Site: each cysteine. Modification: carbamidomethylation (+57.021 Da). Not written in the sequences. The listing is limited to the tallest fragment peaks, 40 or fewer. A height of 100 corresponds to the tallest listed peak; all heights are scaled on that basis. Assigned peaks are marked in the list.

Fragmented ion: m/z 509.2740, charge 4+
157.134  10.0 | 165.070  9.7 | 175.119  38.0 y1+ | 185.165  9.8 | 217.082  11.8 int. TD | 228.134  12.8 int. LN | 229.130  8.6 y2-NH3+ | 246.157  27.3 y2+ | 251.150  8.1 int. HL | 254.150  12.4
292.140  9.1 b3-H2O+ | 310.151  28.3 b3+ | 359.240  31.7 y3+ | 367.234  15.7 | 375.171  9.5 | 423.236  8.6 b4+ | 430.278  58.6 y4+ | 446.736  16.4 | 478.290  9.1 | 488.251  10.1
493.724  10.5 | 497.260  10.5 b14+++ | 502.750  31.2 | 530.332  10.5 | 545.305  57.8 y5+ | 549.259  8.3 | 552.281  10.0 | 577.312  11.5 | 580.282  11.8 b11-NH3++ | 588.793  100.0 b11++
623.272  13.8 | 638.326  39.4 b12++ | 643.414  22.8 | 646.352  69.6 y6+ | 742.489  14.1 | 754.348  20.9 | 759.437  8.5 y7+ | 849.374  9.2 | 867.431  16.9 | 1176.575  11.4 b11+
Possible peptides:
1. ATHLNGRPVDDVLTDAIAR 99%
PTMs: none
Calculated mass: 2033.0654 Da
Share of listed intensity explained: 66%
Backbone bonds with an ion: 10 of 18
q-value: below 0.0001
Source protein: Elongation factor Ts (tsf, A1B8E8)
Residues: 111-129
Precursor neutral mass: 2033.067 Da

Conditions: Sample source (organism): Paracoccus denitrificans PD1222. Sample conditions: strain: PD1222; material: cells; time: mid-exponential phase; extract: SDS lysate, tryptic peptides (SP3). Proteins were proteolysed with trypsin. Spectrometer: Q Exactive.